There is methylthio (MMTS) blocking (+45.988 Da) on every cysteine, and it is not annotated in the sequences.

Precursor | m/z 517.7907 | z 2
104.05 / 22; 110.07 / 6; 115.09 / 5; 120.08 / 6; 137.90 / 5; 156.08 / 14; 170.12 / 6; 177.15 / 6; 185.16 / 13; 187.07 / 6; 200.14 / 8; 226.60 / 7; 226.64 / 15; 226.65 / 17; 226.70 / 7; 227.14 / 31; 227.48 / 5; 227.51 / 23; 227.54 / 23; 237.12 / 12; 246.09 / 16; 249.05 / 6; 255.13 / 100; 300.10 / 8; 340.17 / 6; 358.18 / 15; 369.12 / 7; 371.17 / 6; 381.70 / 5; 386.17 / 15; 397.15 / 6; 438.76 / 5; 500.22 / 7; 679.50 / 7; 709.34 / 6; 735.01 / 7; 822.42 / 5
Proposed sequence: VLLAAAVCTK - high, 90%
Chemical formula: C45H83N11O12S2; Mass error: +0.4 ppm; Bond coverage: 3 of 9; Organism: Homo sapiens; Measured neutral mass: 1033.567 Da; Order taken from the database: V1-L2, A4-V7, C8-K10
Explained peaks:
  397.15 y3 +CTK
  709.34 y7
  822.42 y8 +L
  185.16 a2

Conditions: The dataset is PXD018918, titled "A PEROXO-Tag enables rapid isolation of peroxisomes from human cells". The sample originates from Homo sapiens. The study introduces a peroxisome-targeted 3XHA epitope tag (PEROXO-Tag) and an anti-HA immunoprecipitation workflow for rapid isolation of peroxisomes from HEK293T cells, characterised by proteomics. Proteolysis: trypsin. Instrument = Q Exactive HF-X.